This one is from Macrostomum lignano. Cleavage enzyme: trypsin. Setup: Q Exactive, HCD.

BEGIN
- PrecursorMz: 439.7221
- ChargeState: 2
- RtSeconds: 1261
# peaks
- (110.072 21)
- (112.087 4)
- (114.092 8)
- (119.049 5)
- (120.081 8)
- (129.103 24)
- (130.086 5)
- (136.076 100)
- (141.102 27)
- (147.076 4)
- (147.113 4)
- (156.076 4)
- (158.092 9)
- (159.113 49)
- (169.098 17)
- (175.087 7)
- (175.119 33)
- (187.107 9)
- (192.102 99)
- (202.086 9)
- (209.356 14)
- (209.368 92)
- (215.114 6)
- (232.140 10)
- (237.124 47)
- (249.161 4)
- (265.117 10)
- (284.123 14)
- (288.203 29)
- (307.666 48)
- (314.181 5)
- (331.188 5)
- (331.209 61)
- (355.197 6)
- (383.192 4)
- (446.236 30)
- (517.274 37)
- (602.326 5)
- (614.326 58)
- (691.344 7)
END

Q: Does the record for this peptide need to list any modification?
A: No, none.

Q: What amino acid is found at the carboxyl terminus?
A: R, arginine.

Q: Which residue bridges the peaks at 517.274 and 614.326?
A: The spacing of 97.052 matches proline (P), whose residue mass is 97.053.

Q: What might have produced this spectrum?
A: YTPADVGR
Estimated confidence: very strong, 99%

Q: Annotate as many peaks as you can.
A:
112.087 → imm R-NH3
136.076 → imm Y
141.102 → int(PA-CO)
158.092 → y1-NH3
169.098 → int(PA)
175.119 → y1
215.114 → y2-NH3
232.140 → y2
237.124 → a2
265.117 → b2
284.123 → int(PAD)
307.666 → y6++
314.181 → y3-NH3
331.209 → y3
383.192 → int(PADV)
446.236 → y4
517.274 → y5
614.326 → y6

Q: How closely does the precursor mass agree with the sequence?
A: The mass error is +0.3 ppm, as the calculated m/z is 439.7220.

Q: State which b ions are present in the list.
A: b2.